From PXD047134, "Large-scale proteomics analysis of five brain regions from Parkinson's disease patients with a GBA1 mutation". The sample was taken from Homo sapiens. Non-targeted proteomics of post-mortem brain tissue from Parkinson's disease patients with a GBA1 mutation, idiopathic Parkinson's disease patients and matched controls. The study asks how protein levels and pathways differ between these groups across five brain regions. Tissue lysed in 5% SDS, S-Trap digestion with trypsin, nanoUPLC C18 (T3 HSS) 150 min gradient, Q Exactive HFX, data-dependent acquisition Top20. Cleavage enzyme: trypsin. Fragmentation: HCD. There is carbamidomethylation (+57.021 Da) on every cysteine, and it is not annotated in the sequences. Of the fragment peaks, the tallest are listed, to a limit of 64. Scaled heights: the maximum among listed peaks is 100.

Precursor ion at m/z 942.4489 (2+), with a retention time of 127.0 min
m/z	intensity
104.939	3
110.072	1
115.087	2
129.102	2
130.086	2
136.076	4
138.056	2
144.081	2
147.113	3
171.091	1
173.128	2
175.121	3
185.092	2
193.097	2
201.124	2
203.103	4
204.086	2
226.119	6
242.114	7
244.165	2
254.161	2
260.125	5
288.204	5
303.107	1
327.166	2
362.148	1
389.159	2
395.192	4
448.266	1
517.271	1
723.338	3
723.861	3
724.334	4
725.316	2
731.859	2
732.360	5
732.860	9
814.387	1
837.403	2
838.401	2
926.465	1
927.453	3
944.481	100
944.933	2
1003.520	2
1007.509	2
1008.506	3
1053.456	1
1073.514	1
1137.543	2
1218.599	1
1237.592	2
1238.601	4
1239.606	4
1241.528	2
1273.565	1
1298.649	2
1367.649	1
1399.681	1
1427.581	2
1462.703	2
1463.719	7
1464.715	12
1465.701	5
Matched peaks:
129.102 → y1-H2O+
130.086 → y1-NH3+
136.076 → immonium Y
147.113 → y1+
185.092 → b2-H2O+
203.103 → b2+
242.114 → b3-H2O+
260.125 → b3+
1218.599 → b12+
Call: TTGYPQTEGLLGDCMLK
Match confidence: probable
Lower-ranked matches: none
Monoisotopic mass: 1882.8805 Da
Intensity explained: 11%
Protein match: Endophilin-A3 (SH3GL3, Q99963)
Location: 83-99
Protein's organism: Homo sapiens
Order not fixed by the main ion series: Y4-G12, D13-L16